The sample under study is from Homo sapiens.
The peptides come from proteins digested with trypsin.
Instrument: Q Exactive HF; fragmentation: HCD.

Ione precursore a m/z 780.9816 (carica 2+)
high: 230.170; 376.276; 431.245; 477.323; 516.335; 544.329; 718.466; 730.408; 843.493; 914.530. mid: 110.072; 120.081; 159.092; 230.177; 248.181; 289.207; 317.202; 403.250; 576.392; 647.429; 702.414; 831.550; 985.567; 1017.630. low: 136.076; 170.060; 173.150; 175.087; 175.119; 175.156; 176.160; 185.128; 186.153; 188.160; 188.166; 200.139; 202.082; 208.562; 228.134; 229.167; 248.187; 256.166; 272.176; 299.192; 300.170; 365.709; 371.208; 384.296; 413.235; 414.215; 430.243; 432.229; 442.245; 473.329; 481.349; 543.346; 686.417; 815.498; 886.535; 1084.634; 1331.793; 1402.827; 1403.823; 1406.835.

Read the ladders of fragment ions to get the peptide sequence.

The precursor ion at m/z 780.9816 carries charge 2+, so its neutral mass is 1559.949 Da.

y series (read from the C-terminus; start 19.018, water plus a proton):
y1 376.276: +357.258 = K(+229.16)
y2 477.323: +101.047 = T
y3 576.392: +99.069 = V
y4 647.429: +71.037 = A
y5 718.466: +71.037 = A
y6 831.550: +113.084 = L/I
y7 1017.630: +186.080 = W
Remainder from the last y ion to MH+: 543.33 = an unassigned stretch

b series, N-terminal end first, starting from the mass of a proton (1.007):
b1 317.202: +316.195 = S with the terminal +229.16
b2 431.245: +114.043 = N
b3 544.329: +113.084 = L/I
b4 730.408: +186.079 = W
b5 843.493: +113.085 = L/I
b6 914.530: +71.037 = A
b7 985.567: +71.037 = A
b8 1084.634: +99.067 = V
MH+ minus water minus the last b ion: 458.31 = a mass that would fit K(+229.16) + T

Calculated mass 1559.944 Da; matched peptide [TMT6plex]-SNIWLAAVTK[TMT6plex]. Caveat: nothing in these steps tells L from I.

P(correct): 0.99
Annotation: y1 = 376.276; y2 = 477.323; y3 = 576.392; y4 = 647.429; y5 = 718.466; y6 = 831.550; y7 = 1017.630; b1 = 317.202; b2 = 431.245; b3 = 544.329; b4 = 730.408; b5 = 843.493; b6 = 914.530; b7 = 985.567; b8 = 1084.634; b2-H2O = 413.235; b2-NH3 = 414.215; a1 = 289.207; a2 = 403.250; a3 = 516.335; a4 = 702.414; a5 = 815.498; a6 = 886.535; internal LA = 185.128; internal NI-CO = 200.139; internal NI = 228.134; internal LAA = 256.166; internal IW-CO = 272.176; internal IW = 300.170; internal WLA = 371.208; internal WLAA = 442.245; imm. W = 159.092; cleaved tag = 230.170